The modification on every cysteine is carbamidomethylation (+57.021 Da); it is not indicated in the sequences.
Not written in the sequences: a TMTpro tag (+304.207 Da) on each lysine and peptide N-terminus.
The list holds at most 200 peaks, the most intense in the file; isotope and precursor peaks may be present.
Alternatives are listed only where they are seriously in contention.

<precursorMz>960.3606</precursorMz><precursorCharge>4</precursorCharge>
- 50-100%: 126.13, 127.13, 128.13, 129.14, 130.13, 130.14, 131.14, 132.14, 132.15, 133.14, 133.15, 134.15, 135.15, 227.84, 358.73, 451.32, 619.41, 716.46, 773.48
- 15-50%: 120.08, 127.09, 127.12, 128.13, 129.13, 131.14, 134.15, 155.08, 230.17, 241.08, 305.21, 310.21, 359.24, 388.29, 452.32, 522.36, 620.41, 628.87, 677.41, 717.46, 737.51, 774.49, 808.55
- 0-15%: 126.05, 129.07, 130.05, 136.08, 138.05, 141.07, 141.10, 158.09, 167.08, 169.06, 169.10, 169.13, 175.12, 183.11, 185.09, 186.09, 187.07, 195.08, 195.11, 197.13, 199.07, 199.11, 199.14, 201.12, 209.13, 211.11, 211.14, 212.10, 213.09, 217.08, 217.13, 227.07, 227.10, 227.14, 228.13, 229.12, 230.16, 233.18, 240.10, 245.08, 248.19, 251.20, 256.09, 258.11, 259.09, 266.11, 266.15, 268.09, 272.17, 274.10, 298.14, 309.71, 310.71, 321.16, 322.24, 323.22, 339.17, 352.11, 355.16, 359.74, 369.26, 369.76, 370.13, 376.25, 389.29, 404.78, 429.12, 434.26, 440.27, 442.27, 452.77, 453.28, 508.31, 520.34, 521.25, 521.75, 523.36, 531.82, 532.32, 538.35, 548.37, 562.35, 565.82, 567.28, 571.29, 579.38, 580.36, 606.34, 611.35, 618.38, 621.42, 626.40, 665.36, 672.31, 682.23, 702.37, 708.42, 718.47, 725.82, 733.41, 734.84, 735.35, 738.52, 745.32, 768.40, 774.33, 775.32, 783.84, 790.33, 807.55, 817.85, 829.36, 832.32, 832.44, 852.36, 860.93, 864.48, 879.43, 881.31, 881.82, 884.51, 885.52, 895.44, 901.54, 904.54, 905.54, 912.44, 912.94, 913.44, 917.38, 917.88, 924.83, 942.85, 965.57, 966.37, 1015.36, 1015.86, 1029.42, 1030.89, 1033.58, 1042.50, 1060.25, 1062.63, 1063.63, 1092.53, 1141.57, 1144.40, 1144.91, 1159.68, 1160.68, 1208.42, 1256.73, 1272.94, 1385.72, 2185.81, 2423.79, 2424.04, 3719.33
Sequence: unassigned
Precursor neutral mass: 3837.413 Da

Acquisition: This one is from Homo sapiens. Recorded for this sample: method: TMTpro 18-plex, Orbitrap HCD MS2. Protease: trypsin. Spectra were acquired by HCD fragmentation.